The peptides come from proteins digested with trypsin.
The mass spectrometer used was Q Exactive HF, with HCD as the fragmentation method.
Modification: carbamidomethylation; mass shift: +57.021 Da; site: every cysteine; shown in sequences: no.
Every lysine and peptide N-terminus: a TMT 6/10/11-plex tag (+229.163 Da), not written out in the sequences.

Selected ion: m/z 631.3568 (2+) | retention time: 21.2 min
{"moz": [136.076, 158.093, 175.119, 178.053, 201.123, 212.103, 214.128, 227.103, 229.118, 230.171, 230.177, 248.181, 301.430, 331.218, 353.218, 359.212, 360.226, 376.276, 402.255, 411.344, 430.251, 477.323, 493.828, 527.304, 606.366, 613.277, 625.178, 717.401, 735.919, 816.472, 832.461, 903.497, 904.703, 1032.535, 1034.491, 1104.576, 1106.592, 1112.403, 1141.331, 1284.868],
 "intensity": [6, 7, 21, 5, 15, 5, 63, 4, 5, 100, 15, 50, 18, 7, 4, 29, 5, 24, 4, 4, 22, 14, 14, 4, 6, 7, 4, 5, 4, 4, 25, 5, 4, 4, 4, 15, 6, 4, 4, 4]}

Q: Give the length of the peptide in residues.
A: 7 amino acid residues.

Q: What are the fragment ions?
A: y1 +K (376.276) | y2 +T (477.323) | y3 +E (606.366) | y5 +PE (832.461) | y6 +A (903.497) | b1 +E (359.212) | b2 +A (430.251) | b3 +P (527.304) | y4-18 (717.401) | a1 (331.218) | a2 (402.255) | cleaved tag (230.171)

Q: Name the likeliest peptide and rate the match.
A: EAPEETK (confident, 99%)

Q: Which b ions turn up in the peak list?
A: b1, b2 and b3.

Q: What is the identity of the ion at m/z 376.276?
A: That's y1 at m/z 376.276, in other words the last residue (K), charge 1+.